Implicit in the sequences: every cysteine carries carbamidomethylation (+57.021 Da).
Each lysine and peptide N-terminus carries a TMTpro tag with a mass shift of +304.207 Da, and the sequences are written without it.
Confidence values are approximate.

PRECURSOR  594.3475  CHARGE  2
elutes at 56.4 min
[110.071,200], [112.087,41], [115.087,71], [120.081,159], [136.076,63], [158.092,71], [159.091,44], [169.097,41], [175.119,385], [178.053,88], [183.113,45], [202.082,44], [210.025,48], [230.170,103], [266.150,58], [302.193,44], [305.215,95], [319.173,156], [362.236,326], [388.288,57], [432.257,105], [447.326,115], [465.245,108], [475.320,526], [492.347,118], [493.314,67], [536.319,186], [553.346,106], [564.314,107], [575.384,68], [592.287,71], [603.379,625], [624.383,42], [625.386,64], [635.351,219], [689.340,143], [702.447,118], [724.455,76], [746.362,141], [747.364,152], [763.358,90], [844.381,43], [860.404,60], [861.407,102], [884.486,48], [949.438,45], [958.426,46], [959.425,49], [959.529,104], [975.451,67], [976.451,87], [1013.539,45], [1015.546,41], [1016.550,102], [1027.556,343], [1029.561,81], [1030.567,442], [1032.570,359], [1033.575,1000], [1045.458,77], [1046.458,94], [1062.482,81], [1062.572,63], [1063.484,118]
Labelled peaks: 175.119 [y1] | 553.346 [y5] | 624.383 [y6] | 465.245 [b1] | 564.314 [b2] | 635.351 [b3] | 158.092 [y1-NH3] | 536.319 [a2] | 112.087 [imm. R-NH3] | 305.215 [cleaved tag]
Rank 1: CVAPPALR
Chance of being right: 0.95
Modifications: only the fixed ones; Formula: C46[13C]7H91N13[15N]2O13S; Explained intensity: 15%; Bond coverage: 4 of 7; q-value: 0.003; Protein match: Platelet glycoprotein Ib beta chain (Gp1bb, P56400); Location: 118-125; Organism: Mus musculus; Observed mass: 1186.680 Da; Order not shown by the fragments: P4-L7

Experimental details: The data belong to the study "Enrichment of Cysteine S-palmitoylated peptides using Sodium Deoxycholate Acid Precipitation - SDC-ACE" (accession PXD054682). The study covers Acyrthosiphon pisum and Mus musculus. The study introduces SDC-ACE, an enrichment method for S-palmitoylated peptides based on their co-precipitation with sodium deoxycholate under acidic conditions. It is applied to mouse brain, to six mouse tissues compared by TMTpro labelling, and to brains of diabetic db/db mice versus wild type. Enzymatic digestion was performed using trypsin. MS/MS fragmentation: HCD.